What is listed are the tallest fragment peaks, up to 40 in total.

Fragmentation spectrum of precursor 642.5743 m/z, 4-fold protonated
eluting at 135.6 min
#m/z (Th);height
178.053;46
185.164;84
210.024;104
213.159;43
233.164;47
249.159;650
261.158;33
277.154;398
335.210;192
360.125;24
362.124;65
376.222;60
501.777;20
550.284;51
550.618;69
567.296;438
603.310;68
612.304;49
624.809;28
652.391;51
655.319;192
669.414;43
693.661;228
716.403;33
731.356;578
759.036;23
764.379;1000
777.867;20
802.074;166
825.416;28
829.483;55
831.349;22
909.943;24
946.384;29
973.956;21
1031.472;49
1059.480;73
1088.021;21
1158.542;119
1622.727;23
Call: YLVLDEADRMLDMGFEPQIRR - 99%
Formula: C112H179N31O34S2
Precursor mass error: +0.3 ppm
Cleavages seen: 11 of 20
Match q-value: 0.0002
Peak labels: internal LV-CO 185.164, internal LV 213.159, a2 249.159, b2 277.154, y5^2 335.210, b3 376.222, y8^2 501.777, y13^3 550.284, y13^3 13C 550.618, y9^2 567.296, y15^3 612.304, y10^2 624.809, y5-NH3 652.391, y16^3 655.319, y5 669.414, y17^3 693.661, y18^3 731.356, y19^3 764.379, y20^3 802.074, y16-NH3^2 973.956, y17-NH3^2 1031.472, y18-NH3^2 1088.021

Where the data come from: The study covers Homo sapiens and Mus musculus. The sample was digested using trypsin. The measurements were made on Q Exactive.